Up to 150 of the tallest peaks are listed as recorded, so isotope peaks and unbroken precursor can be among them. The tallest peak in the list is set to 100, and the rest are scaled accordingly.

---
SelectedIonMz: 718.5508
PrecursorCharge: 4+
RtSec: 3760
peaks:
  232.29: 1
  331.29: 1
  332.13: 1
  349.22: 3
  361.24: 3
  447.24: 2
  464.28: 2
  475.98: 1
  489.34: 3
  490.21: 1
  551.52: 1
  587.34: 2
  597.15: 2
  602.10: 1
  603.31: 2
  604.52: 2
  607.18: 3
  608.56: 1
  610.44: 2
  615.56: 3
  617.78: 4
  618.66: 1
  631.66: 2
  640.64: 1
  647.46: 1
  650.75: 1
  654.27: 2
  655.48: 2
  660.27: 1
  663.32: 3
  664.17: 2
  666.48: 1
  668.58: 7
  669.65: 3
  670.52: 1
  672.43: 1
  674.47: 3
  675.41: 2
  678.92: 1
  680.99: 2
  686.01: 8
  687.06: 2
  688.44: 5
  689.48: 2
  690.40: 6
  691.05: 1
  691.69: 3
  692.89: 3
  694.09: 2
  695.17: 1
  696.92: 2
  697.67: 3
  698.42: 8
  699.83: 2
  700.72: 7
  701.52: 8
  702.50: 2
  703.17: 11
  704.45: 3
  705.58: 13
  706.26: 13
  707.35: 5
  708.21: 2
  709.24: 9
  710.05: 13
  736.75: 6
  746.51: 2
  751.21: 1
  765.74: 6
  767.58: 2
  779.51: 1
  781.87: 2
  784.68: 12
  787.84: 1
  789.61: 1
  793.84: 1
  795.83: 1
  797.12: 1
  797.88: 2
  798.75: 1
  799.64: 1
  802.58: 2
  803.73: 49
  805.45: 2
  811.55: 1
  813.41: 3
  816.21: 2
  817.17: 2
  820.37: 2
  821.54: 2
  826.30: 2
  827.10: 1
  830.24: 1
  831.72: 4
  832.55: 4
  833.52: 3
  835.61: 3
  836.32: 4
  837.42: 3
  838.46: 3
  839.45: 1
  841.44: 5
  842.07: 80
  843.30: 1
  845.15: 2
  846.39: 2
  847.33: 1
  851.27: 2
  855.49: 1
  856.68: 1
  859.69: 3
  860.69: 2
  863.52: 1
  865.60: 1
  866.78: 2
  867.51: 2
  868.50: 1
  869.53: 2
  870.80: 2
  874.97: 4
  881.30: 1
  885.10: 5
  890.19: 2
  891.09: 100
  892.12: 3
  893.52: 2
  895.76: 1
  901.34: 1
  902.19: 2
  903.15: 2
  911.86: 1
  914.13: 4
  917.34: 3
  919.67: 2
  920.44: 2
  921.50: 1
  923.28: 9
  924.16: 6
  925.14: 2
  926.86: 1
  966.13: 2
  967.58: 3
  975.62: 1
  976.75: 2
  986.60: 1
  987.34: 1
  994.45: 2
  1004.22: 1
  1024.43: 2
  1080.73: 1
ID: NSFDGGSWM[Oxidation]DEERDQPHFPFDEGR
Match probability: 0.85
Close rivals: n/a
Chemical formula: C123H167N35O44S; Calculated monoisotopic mass: 2870.1627 Da; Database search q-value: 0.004; Measured neutral mass: 2870.174 Da; Order taken from the database: N1-S2, G6-D21, E22-R24
What each peak is:
349.22	b_3
361.24	y_3
703.17	y_6-NH3
784.68	y_19³⁺
803.73	y_20³⁺
842.07	y_21³⁺
891.09	y_22³⁺

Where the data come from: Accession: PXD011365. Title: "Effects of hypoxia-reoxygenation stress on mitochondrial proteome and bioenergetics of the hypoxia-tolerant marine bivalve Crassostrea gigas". Material from Magallana gigas was analysed. Sample conditions: material: gill mitochondria. The proteins underwent trypsin digestion. Ion dissociation was performed by CID. MS2 resolution: low (0.5 m/z tolerance).